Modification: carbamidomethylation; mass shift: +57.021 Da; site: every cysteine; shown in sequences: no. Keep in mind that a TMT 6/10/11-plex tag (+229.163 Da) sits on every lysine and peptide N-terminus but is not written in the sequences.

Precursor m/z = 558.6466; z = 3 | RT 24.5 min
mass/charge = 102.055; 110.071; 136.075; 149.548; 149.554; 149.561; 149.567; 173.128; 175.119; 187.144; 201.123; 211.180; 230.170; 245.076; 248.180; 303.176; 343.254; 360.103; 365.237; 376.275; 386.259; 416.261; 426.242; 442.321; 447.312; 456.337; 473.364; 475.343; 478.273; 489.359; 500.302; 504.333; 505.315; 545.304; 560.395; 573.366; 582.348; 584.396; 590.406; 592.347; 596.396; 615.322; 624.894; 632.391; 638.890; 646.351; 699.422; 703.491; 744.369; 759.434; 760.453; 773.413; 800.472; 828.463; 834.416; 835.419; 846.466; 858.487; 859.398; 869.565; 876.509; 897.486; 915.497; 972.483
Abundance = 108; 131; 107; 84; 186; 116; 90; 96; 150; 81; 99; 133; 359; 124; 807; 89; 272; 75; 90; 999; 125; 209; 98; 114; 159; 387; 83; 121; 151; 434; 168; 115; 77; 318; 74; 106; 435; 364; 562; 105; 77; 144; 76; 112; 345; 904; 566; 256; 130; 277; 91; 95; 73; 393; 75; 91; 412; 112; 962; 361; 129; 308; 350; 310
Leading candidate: LLQDESLTEIQR
Probability: 0.99
Alternative assignments: n/a
Modifications: only the fixed ones
Chemical formula: C69[13C]4H125N18[15N]O25
Calculated mass: 1672.9199 Da
Bond coverage: 11 of 11
Identified fragments:
ion	m/z
imm(E)	102.055
y1+	175.119
intact tag	230.170
y2+	303.176
b1+	343.254
y3+	416.261
b2+	456.337
y4+	545.304
b3+	584.396
y5+	646.351
b4+	699.422
y6+	759.434
a5+	800.472
b5+	828.463
y7+	846.466
b6-H2O+	897.486
b6+	915.497

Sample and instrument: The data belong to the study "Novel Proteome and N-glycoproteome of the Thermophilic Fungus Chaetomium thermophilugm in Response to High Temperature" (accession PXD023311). Material from Thermochaetoides thermophila was analysed. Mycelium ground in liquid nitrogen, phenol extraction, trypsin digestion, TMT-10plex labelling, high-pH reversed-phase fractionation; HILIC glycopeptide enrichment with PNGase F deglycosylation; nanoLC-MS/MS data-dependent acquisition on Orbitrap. Recorded for this sample: strain: CGMCC 3.17990; material: mycelium; medium: CCM medium; time: 3 days growth; temperature: 30, 50 and 55 °C mixed in one TMT set; fraction: 9. Cleavage enzyme: trypsin. Instrument: Q Exactive Plus (fragmentation by HCD).